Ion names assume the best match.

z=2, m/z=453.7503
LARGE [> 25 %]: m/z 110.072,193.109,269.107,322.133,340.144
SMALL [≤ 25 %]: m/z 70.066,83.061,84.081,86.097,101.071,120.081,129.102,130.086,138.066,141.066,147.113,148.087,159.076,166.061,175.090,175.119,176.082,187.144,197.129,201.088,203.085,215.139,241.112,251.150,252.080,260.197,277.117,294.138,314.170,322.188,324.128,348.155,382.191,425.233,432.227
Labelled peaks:
147.113  y1
260.197  y2
129.102  y1-H2O
130.086  y1-NH3
159.076  a2
84.081  K-NH3 immonium
86.097  L/I immonium
120.081  F immonium
Proposed peptides:
- DAFEALIK (90%)
Elemental formula: C42H67N9O13 | Monoisotopic mass: 905.4858 Da | Mass error: +0.2 ppm | Share of listed intensity explained: 12% | Protein: Guanylate kinase (gmk, P65219) | Species: Staphylococcus aureus | Neutral mass: 905.486 Da | Residues whose order the peaks leave open: D1-L6

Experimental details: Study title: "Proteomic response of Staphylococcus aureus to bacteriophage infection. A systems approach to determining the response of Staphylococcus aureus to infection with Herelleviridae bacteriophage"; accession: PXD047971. Sample: Staphylococcus aureus. Sample conditions: strain: SA191REV (sequence type 239); material: cells; medium: LB. Digest: trypsin. Acquisition instrument: Q Exactive HF.